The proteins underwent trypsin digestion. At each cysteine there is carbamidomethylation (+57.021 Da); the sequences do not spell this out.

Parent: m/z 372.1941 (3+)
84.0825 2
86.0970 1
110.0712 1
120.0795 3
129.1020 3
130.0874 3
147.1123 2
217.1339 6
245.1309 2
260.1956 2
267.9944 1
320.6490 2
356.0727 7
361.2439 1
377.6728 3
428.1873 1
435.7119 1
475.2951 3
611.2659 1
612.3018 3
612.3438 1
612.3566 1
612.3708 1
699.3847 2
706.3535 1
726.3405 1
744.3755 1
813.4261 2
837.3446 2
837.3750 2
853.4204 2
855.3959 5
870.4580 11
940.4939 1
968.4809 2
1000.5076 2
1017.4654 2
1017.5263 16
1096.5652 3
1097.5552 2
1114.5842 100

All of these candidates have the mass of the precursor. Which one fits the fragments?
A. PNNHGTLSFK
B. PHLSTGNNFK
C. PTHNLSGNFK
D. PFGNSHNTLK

Choose D, PFGNSHNTLK. The counts of b and y ions that match are 3 for A, 3 for B, 3 for C and 16 for D.

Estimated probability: 0.99
Peak identities:
84.0825 → Imm-K-NH3
86.0970 → Imm-L/I
110.0712 → Imm-H
120.0795 → Imm-F
129.1020 → y1-H2O
130.0874 → y1-NH3
147.1123 → y1
217.1339 → a2
245.1309 → b2
260.1956 → y2
320.6490 → b6(2+)
361.2439 → y3
377.6728 → b7(2+)
428.1873 → b8(2+)
435.7119 → y8(2+)
475.2951 → y4
612.3438 → y5
699.3847 → y6
813.4261 → y7
837.3750 → b8-H2O
853.4204 → y8-NH3
855.3959 → b8
870.4580 → y8
968.4809 → b9
1000.5076 → y9-NH3
1017.5263 → y9
1114.5842 → precursor